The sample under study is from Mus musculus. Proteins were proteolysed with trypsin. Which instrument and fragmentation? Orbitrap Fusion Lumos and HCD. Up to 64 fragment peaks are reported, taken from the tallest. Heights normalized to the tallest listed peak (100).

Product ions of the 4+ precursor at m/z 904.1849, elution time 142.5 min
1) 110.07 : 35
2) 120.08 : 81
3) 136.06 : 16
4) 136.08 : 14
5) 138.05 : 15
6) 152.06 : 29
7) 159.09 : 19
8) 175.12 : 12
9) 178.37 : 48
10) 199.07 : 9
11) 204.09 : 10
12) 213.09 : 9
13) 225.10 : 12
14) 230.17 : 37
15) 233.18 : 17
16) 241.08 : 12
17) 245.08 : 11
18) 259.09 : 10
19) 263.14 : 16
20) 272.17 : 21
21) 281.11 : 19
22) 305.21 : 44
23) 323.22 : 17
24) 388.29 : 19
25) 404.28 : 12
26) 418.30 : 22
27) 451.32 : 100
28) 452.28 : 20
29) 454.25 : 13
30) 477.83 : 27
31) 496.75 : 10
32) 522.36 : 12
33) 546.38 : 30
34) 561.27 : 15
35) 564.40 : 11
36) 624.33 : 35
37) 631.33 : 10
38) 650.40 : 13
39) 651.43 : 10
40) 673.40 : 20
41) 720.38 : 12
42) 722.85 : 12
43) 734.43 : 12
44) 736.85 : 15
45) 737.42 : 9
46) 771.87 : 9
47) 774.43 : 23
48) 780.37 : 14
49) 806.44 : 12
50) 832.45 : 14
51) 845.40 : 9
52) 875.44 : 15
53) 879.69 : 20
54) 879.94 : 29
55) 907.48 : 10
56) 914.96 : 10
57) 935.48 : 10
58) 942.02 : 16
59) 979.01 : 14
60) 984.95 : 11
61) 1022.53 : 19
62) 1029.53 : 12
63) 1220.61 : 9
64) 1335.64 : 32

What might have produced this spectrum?
1. [+304.2071]-FGDIS[+79.9663]EGEVDHSFFDSDFEDAK[+304.2071]K[+304.2071], 99%

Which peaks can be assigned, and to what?
H immonium 110.07
F immonium 120.08
int. HS 225.10
int. ED 245.08
tag ion 305.21
y1 451.32
b1 452.28
y3 2+ 477.83
b3 624.33
y6 2+ 673.40
b11-H3PO4 2+ 736.85
b4 737.42
y8 2+ 774.43
b12-H3PO4 2+ 780.37
b5-H3PO4 806.44
p-H3PO4 4+ 879.69
p-H3PO4 4+ M+1 879.94
b6-H3PO4 935.48
y11 2+ 979.01
b15-H3PO4 2+ 984.95
y12 2+ 1022.53
b9-H3PO4 1220.61
b10-H3PO4 1335.64

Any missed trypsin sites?
Yes; the enzyme missed 1, after K22.